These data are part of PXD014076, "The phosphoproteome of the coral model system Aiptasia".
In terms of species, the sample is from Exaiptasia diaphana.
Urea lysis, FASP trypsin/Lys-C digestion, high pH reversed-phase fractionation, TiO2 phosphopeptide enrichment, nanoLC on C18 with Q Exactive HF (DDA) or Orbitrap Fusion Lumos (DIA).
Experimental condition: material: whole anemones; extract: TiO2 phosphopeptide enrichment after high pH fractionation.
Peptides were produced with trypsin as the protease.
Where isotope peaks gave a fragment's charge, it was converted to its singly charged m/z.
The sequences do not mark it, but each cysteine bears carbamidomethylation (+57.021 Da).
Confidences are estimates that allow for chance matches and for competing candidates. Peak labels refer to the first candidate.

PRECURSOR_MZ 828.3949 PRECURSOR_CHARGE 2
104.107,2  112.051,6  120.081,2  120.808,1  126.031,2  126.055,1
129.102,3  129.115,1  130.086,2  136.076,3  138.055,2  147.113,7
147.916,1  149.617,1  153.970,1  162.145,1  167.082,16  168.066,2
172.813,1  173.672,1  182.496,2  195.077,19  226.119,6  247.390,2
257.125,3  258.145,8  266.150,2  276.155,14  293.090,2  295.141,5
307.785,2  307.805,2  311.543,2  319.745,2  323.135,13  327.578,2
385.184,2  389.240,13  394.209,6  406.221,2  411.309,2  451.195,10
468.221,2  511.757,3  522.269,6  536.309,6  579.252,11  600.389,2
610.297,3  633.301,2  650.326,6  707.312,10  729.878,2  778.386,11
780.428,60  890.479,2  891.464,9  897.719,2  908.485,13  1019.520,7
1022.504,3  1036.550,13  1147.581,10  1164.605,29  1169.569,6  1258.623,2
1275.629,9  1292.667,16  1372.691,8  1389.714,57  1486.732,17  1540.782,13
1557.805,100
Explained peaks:
m/z 147.113: y1
m/z 276.155: y2
m/z 389.240: y3
m/z 536.309: y4
m/z 780.428: y6
m/z 908.485: y7
m/z 1036.550: y8
m/z 1164.605: y9
m/z 1292.667: y10
m/z 1389.714: y11
m/z 129.102: y1-H2O
m/z 130.086: y1-NH3
m/z 258.145: y2-H2O
m/z 890.479: y7-H2O
m/z 891.464: y7-NH3
m/z 1019.520: y8-NH3
m/z 1147.581: y9-NH3
m/z 1275.629: y10-NH3
m/z 1372.691: y11-NH3
m/z 729.878: y12-H3PO4++
m/z 266.150: b3-H3PO4
m/z 394.209: b4-H3PO4
m/z 522.269: b5-H3PO4
m/z 650.326: b6-H3PO4
m/z 778.386: b7-H3PO4
m/z 1022.504: b9-H3PO4
m/z 1169.569: b10-H3PO4
m/z 226.119: internal PQ
m/z 257.125: internal QQ
m/z 385.184: internal QQQ
m/z 610.297: internal PQQQQ
m/z 120.081: F immonium
Sequence: VS(+79.97)PQQQQPFFIEK, probability 0.99
Chemical formula: C73H111N18O24P | Precursor mass error: -0.2 ppm | Intensity explained: 56% | Measured neutral mass: 1654.775 Da